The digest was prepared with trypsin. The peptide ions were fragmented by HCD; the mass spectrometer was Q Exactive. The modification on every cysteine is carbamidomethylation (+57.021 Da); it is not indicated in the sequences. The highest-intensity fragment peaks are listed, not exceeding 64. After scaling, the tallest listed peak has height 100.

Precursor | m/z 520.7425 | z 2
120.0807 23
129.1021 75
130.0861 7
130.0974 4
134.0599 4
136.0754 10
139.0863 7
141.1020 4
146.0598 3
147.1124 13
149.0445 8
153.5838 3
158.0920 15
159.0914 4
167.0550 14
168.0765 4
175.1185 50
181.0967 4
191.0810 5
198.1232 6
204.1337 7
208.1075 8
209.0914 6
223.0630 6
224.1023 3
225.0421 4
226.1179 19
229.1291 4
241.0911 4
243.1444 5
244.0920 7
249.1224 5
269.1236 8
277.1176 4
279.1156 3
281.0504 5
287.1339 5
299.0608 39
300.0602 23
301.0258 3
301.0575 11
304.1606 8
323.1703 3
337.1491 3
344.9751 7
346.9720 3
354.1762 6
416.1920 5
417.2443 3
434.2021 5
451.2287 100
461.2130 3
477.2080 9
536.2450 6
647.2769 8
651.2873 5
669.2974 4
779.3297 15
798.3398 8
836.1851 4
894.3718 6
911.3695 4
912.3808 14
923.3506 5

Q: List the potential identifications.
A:
#1 KNEW[+31.9898]FER (highly likely)

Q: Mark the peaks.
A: 120.0807: imm. F, 158.0920: y1-NH3, 159.0914: imm. W, 175.1185: y1, 226.1179: b2-NH3, 243.1444: b2, 244.0920: int. NE, 249.1224: int. FE-CO, 277.1176: int. FE, 287.1339: y2-NH3, 304.1606: y2, 354.1762: b3-H2O, 434.2021: y3-NH3, 451.2287: y3, 651.2873: y4-H2O, 669.2974: y4, 798.3398: y5, 894.3718: y6-H2O, 912.3808: y6

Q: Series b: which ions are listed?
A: b2.

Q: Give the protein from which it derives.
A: Conserved hypothetical (Monoheme) protein (c556, Q1PZD3, Kuenenia stuttgartiensis), residues 98 to 104; the same sequence is also encoded elsewhere (other genes: 1).

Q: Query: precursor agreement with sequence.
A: Referenced to the computed m/z of 520.7434, the error is -1.8 ppm.